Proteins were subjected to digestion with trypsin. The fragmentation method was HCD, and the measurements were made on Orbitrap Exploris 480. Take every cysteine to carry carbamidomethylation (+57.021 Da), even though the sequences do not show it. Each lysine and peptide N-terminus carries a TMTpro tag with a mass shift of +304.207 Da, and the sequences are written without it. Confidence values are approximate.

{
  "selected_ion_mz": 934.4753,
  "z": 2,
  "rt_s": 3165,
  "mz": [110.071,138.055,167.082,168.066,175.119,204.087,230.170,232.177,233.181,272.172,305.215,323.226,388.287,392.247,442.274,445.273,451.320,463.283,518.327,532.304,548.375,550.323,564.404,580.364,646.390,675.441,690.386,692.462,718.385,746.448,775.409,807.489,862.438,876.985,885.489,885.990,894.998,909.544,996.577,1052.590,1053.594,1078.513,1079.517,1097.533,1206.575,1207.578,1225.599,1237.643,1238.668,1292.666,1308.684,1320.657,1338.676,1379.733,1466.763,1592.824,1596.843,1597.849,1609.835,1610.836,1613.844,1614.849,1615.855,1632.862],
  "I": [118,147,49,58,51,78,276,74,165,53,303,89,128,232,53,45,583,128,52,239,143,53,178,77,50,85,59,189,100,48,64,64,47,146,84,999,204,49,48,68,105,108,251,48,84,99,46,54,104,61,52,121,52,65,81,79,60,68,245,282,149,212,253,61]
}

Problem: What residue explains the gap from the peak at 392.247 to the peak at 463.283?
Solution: The observed gap, 71.036, agrees with the residue mass of alanine (A), 71.037.

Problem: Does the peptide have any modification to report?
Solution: Yes. The peptide carries the following: phosphorylation on S3.

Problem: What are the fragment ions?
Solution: 305.22 -> whole tag; 392.25 -> b_1+; 445.27 -> b_2-H2O+; 451.32 -> y_1+; 463.28 -> b_2+; 532.30 -> b_3-H3PO4+; 564.40 -> y_2+; 675.44 -> y_3-NH3+; 692.46 -> y_3+; 718.39 -> b_4-H3PO4+; 775.41 -> b_5-H3PO4+; 807.49 -> y_4+; 862.44 -> b_6-H3PO4+; 885.49 -> precursor-H3PO4++; 1052.59 -> y_7+; 1078.51 -> b_8-H3PO4+; 1206.58 -> b_9-H3PO4+; 1207.58 -> b_9-H3PO4+ isotope; 1238.67 -> y_8+

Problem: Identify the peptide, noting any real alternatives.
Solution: {"SAS(ph)WGSTDQLK": 0.99}

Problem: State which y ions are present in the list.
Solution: y1, y2, y3, y4, y7 and y8.